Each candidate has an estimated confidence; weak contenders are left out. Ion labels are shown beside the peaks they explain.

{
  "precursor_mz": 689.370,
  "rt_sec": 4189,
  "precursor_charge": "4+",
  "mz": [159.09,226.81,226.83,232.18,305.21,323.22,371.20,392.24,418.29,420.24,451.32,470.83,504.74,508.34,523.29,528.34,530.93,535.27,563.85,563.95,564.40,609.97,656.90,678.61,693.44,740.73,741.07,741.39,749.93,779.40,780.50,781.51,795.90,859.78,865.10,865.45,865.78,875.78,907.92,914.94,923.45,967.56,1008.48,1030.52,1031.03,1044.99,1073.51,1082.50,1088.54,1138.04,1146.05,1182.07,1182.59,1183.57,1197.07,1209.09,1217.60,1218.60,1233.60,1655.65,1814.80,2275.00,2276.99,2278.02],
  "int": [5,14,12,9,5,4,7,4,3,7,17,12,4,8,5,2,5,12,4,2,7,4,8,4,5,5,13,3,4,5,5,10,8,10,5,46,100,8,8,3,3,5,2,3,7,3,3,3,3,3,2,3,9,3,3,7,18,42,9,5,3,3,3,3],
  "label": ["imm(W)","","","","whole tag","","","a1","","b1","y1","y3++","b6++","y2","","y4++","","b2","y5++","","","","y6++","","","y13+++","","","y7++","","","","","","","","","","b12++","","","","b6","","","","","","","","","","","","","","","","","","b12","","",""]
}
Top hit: (+304.21)-DDTTRDTFWWADK(+304.21)GK(+304.21) 99%
PTMs: a TMTpro tag on the N-terminus, a TMTpro tag on K13 and a TMTpro tag on K15
Molecular formula: C106[13C]21H191N25[15N]6O36
Explained intensity: 20%
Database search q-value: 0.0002
Neutral mass: 2753.451 Da
Order not fixed by the main ion series: T3-D6, T7-F8

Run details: The protease used was trypsin. Spectrometer: Orbitrap Fusion Lumos.